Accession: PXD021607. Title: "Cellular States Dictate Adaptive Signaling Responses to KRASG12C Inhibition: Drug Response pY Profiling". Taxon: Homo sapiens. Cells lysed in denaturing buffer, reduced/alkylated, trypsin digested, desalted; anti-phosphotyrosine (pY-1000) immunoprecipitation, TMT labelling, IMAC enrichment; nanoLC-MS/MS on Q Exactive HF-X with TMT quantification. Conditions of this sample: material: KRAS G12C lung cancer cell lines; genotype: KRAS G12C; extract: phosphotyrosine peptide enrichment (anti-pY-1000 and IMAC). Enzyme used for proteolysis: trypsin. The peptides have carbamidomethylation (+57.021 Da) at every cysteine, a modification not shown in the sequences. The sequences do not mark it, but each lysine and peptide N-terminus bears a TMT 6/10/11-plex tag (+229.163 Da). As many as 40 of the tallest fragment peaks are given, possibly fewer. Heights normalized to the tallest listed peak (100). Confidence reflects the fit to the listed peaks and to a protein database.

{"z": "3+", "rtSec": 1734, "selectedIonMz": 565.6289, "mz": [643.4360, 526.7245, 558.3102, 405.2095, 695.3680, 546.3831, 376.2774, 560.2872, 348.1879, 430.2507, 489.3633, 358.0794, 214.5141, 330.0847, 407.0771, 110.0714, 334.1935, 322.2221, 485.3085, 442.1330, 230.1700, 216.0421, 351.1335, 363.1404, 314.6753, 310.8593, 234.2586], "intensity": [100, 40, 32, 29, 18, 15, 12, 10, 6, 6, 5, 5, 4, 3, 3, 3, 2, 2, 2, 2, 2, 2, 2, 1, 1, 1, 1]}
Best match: AEQHNY[Phospho]PGIK [99%]
Molecular formula: C67[13C]8H118N17[15N]2O23P
Calculated monoisotopic mass: 1693.8595 Da
Share of listed intensity explained: 90%
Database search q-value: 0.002
Organism: Homo sapiens
Order not shown by the fragments: A1-E2
Peak identities:
imm(H): 110.07
imm(Y(ph)): 216.04
intact tag: 230.17
y4++: 322.22
internal NY[Phospho]-CO: 330.08
b4++: 348.19
internal NY[Phospho]: 358.08
y1: 376.28
b5++: 405.21
b2: 430.25
y2: 489.36
b6++: 526.72
y3: 546.38
b3: 558.31
y4: 643.44
b4: 695.37